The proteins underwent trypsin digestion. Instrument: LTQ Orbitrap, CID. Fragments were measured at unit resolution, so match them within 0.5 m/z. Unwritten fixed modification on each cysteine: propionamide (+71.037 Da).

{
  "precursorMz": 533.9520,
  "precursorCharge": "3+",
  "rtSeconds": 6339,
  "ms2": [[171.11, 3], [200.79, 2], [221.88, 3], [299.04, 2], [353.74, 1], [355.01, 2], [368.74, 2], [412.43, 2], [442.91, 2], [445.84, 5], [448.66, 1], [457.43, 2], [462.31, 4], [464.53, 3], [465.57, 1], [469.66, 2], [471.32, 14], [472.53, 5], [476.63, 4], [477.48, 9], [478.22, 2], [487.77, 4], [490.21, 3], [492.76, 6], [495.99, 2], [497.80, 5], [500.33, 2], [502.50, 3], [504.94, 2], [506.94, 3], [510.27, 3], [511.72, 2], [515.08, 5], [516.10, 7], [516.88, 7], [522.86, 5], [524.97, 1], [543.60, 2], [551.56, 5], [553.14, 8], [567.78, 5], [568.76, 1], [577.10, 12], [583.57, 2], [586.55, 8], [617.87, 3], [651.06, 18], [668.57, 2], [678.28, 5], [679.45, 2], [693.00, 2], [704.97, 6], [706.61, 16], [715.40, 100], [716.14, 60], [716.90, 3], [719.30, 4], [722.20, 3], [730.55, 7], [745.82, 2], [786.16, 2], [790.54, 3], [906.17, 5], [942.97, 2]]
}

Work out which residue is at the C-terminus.
It is arginine (R).

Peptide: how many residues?
The peptide has 14 residues.

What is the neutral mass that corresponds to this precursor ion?
1598.834 Da. Working: subtract the proton mass 1.00728 from the m/z, then multiply by 3.

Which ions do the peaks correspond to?
171.11 -> b2; 471.32 -> y12-H2O^3+ or y8^2+; 477.48 -> y12^3+; 651.06 -> y11^2+; 706.61 -> y12-H2O^2+; 715.40 -> y12^2+

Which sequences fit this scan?
AVEENDWVAALVKR [0.95]

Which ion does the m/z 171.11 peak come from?
The signal at m/z 171.11 corresponds to b2, namely the first 2 residues (AV), charge 1+.

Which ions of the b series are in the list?
b2.